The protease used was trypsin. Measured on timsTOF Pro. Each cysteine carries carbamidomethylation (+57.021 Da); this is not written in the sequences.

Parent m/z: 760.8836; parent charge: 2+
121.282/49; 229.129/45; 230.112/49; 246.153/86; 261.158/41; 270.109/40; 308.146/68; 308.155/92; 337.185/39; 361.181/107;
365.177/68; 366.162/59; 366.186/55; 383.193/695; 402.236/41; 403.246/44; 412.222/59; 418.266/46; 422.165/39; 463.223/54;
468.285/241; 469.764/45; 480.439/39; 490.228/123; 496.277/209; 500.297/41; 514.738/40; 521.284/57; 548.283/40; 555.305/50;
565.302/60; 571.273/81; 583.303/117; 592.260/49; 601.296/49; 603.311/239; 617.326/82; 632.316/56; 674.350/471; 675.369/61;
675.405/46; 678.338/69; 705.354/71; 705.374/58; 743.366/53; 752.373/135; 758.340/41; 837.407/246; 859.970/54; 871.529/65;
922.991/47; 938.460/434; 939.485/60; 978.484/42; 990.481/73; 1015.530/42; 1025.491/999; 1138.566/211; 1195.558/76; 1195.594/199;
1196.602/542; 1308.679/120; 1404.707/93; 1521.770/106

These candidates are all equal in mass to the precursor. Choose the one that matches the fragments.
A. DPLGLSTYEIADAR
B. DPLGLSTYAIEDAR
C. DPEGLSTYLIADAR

The answer is B. The b and y ion matches total 12 for A, 14 for B and 3 for C.

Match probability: 99%
Identified fragments:
mz,ion
229.129,y2-NH3
246.153,y2
308.155,b3-H2O
361.181,y3
365.177,b4-H2O
383.193,b4
468.285,a5
490.228,y4
496.277,b5
565.302,b6-H2O
583.303,b6
603.311,y5
674.350,y6
752.373,precursor-NH3++
837.407,y7
938.460,y8
1025.491,y9
1138.566,y10
1195.594,y11
1308.679,y12